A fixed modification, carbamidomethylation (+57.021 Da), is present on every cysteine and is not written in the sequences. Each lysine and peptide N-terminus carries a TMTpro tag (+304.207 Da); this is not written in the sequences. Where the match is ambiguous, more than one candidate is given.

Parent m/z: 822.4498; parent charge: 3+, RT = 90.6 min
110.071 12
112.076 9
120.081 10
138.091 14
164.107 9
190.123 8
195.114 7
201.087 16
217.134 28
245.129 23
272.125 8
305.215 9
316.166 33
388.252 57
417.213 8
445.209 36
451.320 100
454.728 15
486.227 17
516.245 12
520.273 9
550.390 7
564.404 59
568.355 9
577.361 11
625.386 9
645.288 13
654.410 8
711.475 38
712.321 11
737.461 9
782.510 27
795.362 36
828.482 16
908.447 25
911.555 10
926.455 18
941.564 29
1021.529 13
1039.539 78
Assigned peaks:
120.081 Imm-F
201.087 int. AE
217.134 int. PF-CO
245.129 int. PF
272.125 int. AEA
305.215 whole tag
316.166 int. PFA
445.209 int. PFAE
451.320 y1
486.227 b1
516.245 int. PFAEA
564.404 y2
645.288 int. PFAEAE
711.475 y3
712.321 b3
782.510 y4
795.362 b4-H2O
828.482 b5-H3PO4
908.447 b5-H2O
911.555 y5
926.455 b5
941.564 b6-H3PO4
1021.529 b6-H2O
1039.539 b6
Peptide: T[Phospho]PETLLPFAEAEAFLK
Assignment confidence: 99%
Alternatives: none
PTMs: phosphorylation on T1
Calculated mass: 2464.3152 Da
Backbone bonds with an ion: 9 of 15
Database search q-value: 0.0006
Organism: Homo sapiens

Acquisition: The sample material stems from Homo sapiens. Conditions of this sample: strain: HEC-50B; material: cells; time: 12 days culture; extract: phosphopeptides (Fe-NTA enrichment); mixed conditions: wild type and MAPK14 knockout, 2D monolayer and 3D spheroid; fraction: 3. Proteins were proteolysed with trypsin. The measurements used Orbitrap Exploris 480 as the mass spectrometer and HCD for fragmentation.